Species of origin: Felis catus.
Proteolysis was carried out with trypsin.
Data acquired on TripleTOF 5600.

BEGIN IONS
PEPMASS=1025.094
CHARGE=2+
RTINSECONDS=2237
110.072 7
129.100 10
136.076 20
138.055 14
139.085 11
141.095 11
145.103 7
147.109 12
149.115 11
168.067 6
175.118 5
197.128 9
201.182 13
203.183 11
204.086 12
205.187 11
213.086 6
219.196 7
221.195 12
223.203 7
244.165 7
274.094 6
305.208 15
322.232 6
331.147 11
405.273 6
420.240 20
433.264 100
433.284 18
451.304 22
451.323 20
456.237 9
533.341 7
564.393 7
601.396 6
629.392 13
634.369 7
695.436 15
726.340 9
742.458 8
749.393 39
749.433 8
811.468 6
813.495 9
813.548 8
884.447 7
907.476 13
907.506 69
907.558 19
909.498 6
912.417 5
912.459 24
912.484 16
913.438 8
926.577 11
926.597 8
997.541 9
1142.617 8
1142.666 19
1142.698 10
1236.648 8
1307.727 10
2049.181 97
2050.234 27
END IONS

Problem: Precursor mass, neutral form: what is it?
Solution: 2048.173 Da, which is the difference m/z − 1.00728 multiplied by 2.

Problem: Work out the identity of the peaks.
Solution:
- 405.273: a1
- 433.264: b1
- 451.323: y1
- 564.393: y2
- 601.396: a3
- 629.392: b3
- 695.436: y3
- 742.458: b4
- 813.495: b5
- 907.506: y5
- 926.597: b6
- 1142.666: b8
- 1307.727: y9
- 2049.181: p

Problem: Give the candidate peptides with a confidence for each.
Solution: [iTRAQ8plex]-QPVLAITDPDMIK[iTRAQ8plex]
Certainty: 99%

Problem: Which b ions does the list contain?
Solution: b1, b3, b4, b5, b6 and b8.

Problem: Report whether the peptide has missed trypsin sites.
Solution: Zero missed sites.

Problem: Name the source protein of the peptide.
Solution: Cytochrome P450 3A (CYP3A131 *1A, A0A4Y1SC49), residues 79 to 91 (other genes whose proteins hold it: 2).

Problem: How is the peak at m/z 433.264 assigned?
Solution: The ion b1 gives the peak at m/z 433.264; it corresponds to the first residue (Q), charge 1+.